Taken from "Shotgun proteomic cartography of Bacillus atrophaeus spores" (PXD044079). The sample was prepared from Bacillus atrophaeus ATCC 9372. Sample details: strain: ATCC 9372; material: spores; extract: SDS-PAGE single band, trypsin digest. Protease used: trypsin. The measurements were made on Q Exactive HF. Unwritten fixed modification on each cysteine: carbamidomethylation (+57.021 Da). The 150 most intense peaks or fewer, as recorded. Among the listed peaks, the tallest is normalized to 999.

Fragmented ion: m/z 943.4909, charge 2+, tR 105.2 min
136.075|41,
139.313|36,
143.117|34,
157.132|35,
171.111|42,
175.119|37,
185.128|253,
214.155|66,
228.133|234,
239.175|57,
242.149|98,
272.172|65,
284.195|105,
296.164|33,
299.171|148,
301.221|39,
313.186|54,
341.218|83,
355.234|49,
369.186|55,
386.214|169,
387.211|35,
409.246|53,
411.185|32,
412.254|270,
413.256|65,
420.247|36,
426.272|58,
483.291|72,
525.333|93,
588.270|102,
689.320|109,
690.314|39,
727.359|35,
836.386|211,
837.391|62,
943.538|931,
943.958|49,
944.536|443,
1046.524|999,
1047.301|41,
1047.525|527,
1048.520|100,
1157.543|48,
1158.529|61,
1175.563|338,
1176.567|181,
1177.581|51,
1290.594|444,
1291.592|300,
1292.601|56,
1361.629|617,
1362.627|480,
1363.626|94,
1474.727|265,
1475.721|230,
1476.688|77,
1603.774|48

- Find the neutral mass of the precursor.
  1884.967 Da. Working: subtract the proton mass 1.00728 from the m/z, then multiply by 2.

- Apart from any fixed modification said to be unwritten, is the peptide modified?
  Modifications to report: none.

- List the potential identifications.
  - IAVQLADEPIFTSDNPR: 0.99

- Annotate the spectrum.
    175.12 y1 +R
  272.17 y2 +P
  386.21 y3 +N
  588.27 y5 +SD
  689.32 y6 +T
  836.39 y7 +F
  1046.52 y9 +PI
  1175.56 y10 +E
  1290.59 y11 +D
  1361.63 y12 +A
  185.13 b2 +IA
  284.20 b3 +V
  412.25 b4 +Q
  525.33 b5 +L
  369.19 y3-NH3
  157.13 a2
  143.12 int. AV-CO
  171.11 int. AV
  214.16 int. QL-CO
  228.13 int. VQ
  242.15 int. QL
  299.17 int. AVQ
  313.19 int. QLA
  341.22 int. VQL
  413.26 b4 13C
  837.39 y7 13C
  1047.53 y9 13C
  1048.52 y9 13C2
  1176.57 y10 13C
  1177.58 y10 13C2
  1291.59 y11 13C
  1292.60 y11 13C2
  1362.63 y12 13C
  1363.63 y12 13C2

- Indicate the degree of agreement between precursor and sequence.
  The mass error is +4.8 ppm, as the calculated m/z is 943.4863.

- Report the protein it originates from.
  UDP-N-acetylmuramoyl-L-alanyl-D-glutamate--2,6-diaminopimelate ligase (murE, A0ABN3Z842), residues 395 to 411.

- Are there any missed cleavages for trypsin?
  No missed sites.

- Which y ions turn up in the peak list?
  y1, y2, y3, y5, y6, y7, y9, y10, y11 and y12.